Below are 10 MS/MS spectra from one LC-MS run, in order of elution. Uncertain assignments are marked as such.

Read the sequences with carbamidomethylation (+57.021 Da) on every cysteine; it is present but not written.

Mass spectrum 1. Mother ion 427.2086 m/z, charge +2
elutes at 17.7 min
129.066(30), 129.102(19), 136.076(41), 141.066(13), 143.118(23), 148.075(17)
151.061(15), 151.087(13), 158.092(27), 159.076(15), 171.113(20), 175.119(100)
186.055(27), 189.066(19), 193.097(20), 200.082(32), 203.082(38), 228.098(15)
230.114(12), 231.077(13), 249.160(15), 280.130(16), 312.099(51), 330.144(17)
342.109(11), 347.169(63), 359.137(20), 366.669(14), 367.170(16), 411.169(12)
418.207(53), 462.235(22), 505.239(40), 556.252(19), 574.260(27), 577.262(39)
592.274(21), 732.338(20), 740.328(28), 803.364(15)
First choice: no confident match

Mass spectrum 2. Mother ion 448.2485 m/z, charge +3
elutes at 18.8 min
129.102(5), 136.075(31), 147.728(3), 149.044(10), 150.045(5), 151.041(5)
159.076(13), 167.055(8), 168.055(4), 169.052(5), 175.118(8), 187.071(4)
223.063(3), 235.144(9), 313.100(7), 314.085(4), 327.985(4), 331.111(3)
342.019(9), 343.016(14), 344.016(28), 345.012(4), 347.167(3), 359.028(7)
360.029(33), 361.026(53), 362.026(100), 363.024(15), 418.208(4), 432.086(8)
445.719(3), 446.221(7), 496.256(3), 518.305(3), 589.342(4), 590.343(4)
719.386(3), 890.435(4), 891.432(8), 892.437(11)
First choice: not identified

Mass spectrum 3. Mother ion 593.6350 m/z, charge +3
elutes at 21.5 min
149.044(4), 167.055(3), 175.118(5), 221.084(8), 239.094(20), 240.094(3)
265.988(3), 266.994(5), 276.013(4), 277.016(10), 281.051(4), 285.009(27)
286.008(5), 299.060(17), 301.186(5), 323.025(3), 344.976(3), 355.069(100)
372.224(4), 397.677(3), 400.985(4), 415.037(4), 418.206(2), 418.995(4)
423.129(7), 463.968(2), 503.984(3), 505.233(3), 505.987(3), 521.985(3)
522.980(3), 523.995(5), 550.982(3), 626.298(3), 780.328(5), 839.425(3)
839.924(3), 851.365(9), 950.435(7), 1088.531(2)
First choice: TGLGRPQTGGEVGEHQR
Certainty: 0.60
Matched peaks:
149.044(4) = ?, 167.055(3) = ?, 175.118(5) = y1, 221.084(8) = ?, 239.094(20) = ?, 240.094(3) = ?
265.988(3) = ?, 266.994(5) = ?, 276.013(4) = ?, 277.016(10) = ?, 281.051(4) = ?, 285.009(27) = ?
286.008(5) = ?, 299.060(17) = ?, 301.186(5) = ?, 323.025(3) = ?, 344.976(3) = ?, 355.069(100) = ?
372.224(4) = ?, 397.677(3) = ?, 400.985(4) = ?, 415.037(4) = ?, 418.206(2) = ?, 418.995(4) = ?
423.129(7) = ?, 463.968(2) = ?, 503.984(3) = ?, 505.233(3) = ?, 505.987(3) = ?, 521.985(3) = ?
522.980(3) = ?, 523.995(5) = ?, 550.982(3) = ?, 626.298(3) = y5, 780.328(5) = ?, 839.425(3) = y16(2+)
839.924(3) = y16(2+) isotope, 851.365(9) = ?, 950.435(7) = y9-H2O, 1088.531(2) = ?

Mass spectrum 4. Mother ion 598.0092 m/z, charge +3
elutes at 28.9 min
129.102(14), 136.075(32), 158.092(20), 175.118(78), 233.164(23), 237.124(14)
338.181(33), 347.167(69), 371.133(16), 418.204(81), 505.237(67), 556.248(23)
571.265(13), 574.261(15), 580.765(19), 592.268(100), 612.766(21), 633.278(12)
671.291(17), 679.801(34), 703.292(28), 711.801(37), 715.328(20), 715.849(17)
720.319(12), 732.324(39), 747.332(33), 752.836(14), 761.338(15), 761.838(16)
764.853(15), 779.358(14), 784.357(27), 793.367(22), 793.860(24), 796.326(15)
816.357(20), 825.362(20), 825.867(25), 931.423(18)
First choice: unassigned

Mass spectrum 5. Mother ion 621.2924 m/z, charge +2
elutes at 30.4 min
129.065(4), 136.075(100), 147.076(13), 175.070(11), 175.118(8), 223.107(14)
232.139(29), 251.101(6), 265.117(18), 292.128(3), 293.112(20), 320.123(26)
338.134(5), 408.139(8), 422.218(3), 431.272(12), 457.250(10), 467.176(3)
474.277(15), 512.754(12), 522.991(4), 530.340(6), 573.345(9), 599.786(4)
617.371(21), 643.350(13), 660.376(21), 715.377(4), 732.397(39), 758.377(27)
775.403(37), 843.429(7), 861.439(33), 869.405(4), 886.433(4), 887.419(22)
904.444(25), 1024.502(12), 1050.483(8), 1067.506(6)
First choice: no reliable match

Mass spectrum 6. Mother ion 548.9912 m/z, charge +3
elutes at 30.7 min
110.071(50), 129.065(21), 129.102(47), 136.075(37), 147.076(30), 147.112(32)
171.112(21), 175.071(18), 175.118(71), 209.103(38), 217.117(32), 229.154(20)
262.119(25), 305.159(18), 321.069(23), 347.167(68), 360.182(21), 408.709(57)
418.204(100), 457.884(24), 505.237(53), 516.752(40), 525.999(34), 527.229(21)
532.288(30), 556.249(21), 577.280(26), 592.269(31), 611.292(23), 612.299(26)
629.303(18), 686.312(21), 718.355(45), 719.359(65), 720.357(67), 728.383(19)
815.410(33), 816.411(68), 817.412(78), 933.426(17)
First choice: not identified

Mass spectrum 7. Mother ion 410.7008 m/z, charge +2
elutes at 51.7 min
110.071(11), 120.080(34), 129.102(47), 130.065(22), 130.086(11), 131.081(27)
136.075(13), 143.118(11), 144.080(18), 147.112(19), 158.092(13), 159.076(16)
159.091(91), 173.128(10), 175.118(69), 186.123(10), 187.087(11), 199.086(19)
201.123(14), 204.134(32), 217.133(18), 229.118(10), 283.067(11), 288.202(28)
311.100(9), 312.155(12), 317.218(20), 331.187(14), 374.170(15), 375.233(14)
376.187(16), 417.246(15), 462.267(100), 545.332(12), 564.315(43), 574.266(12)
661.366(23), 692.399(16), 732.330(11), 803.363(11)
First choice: DGWSSLR
Certainty: 0.70
Matched peaks:
110.071(11) = ?, 120.080(34) = ?, 129.102(47) = ?, 130.065(22) = ?, 130.086(11) = ?, 131.081(27) = ?
136.075(13) = ?, 143.118(11) = ?, 144.080(18) = ?, 147.112(19) = ?, 158.092(13) = y1-NH3, 159.076(16) = ?
159.091(91) = W immonium, 173.128(10) = ?, 175.118(69) = y1, 186.123(10) = ?, 187.087(11) = ?, 199.086(19) = ?
201.123(14) = ?, 204.134(32) = ?, 217.133(18) = ?, 229.118(10) = ?, 283.067(11) = ?, 288.202(28) = y2
311.100(9) = ?, 312.155(12) = ?, 317.218(20) = ?, 331.187(14) = ?, 374.170(15) = ?, 375.233(14) = y3
376.187(16) = ?, 417.246(15) = ?, 462.267(100) = y4, 545.332(12) = ?, 564.315(43) = ?, 574.266(12) = ?
661.366(23) = ?, 692.399(16) = ?, 732.330(11) = ?, 803.363(11) = ?

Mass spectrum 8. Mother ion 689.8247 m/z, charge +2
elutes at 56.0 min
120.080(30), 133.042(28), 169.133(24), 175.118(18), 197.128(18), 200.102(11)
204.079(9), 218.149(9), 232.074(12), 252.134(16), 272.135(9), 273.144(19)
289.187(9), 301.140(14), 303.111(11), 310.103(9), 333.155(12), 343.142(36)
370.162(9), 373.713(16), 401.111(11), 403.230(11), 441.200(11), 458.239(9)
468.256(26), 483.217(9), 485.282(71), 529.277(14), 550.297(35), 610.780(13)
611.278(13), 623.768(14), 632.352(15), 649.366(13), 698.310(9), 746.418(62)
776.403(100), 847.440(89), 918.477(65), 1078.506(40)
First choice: none found

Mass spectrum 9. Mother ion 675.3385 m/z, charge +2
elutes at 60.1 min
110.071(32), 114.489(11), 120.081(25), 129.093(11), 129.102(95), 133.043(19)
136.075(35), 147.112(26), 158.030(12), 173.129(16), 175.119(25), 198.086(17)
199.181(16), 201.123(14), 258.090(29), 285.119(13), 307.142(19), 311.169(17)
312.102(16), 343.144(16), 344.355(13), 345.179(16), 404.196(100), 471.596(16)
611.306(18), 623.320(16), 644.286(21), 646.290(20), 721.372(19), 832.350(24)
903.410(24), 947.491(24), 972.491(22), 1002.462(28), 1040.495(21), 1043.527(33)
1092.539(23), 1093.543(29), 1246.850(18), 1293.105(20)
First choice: KELEELGFPCK
Certainty: 0.80
Matched peaks:
110.071(32) = ?, 114.489(11) = ?, 120.081(25) = F immonium, 129.093(11) = ?, 129.102(95) = y1-H2O, 133.043(19) = C(cam) immonium
136.075(35) = ?, 147.112(26) = y1, 158.030(12) = ?, 173.129(16) = ?, 175.119(25) = ?, 198.086(17) = ?
199.181(16) = ?, 201.123(14) = ?, 258.090(29) = ?, 285.119(13) = ?, 307.142(19) = y2, 311.169(17) = ?
312.102(16) = ?, 343.144(16) = ?, 344.355(13) = ?, 345.179(16) = ?, 404.196(100) = y3, 471.596(16) = ?
611.306(18) = ?, 623.320(16) = ?, 644.286(21) = ?, 646.290(20) = ?, 721.372(19) = y6, 832.350(24) = ?
903.410(24) = ?, 947.491(24) = ?, 972.491(22) = ?, 1002.462(28) = ?, 1040.495(21) = ?, 1043.527(33) = b9
1092.539(23) = y9, 1093.543(29) = y9 isotope, 1246.850(18) = ?, 1293.105(20) = ?

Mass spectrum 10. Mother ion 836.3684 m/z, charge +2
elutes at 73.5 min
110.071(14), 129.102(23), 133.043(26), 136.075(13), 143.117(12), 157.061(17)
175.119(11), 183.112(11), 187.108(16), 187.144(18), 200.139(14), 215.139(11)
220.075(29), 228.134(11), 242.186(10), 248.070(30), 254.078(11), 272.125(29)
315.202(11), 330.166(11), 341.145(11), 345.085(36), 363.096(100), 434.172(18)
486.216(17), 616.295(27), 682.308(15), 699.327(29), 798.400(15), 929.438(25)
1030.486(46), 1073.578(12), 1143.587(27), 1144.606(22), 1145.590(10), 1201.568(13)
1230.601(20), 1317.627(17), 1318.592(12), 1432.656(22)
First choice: unidentified

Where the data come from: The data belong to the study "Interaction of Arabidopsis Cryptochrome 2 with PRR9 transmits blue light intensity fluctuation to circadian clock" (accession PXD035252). Biological source: Arabidopsis thaliana. The study asks how blue light intensity reaches the Arabidopsis circadian clock, showing that CRY2 binds the clock protein PRR9 and limits its phosphorylation. Immunoprecipitation-mass spectrometry of PRR9-GFP from blue-light-exposed transgenic seedlings, in biological replicates, was used to map in vivo PRR9 phosphorylation sites. Experimental condition: genotype: PRR9:PRR9-GFP transgenic; material: seedlings; treatment: blue light 40 µmol m-2 s-1; time: 5 h blue light from ZT0 (ZT5); medium: MS medium with 3% sucrose; extract: GFP-Trap immunoprecipitation of PRR9-GFP, on-bead trypsin digest. The peptides result from digestion with trypsin. The mass spectrometer used was Orbitrap Fusion Lumos, with HCD as the fragmentation method.